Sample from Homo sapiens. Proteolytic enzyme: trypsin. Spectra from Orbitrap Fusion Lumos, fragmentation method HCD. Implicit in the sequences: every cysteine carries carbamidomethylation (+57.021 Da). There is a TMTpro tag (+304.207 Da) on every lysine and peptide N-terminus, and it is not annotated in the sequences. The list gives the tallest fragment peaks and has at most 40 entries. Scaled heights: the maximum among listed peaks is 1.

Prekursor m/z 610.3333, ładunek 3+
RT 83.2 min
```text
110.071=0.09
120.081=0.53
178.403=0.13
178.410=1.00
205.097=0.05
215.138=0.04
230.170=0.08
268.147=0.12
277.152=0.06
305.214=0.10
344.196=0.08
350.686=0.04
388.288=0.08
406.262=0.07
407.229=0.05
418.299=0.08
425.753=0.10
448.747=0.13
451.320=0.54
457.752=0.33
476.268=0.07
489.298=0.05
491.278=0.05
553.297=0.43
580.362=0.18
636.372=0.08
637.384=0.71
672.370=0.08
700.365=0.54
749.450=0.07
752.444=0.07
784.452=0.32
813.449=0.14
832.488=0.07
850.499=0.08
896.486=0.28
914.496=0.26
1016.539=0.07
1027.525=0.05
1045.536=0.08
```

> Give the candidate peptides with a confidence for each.
1) TM[Oxidation]FLTMFGEK, probability 99%

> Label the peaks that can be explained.
120.081 immonium F, 205.097 int. FG, 215.138 int. LT, 305.214 whole tag, 406.262 b1, 451.320 y1, 489.298 b2-64, 553.297 b2, 580.362 y2, 636.372 b3-64, 637.384 y3, 672.370 a3, 700.365 b3, 749.450 b4-64, 784.452 y4, 813.449 b4, 850.499 b5-64, 896.486 b5-18, 914.496 b5, 1016.539 y6, 1027.525 b6-18, 1045.536 b6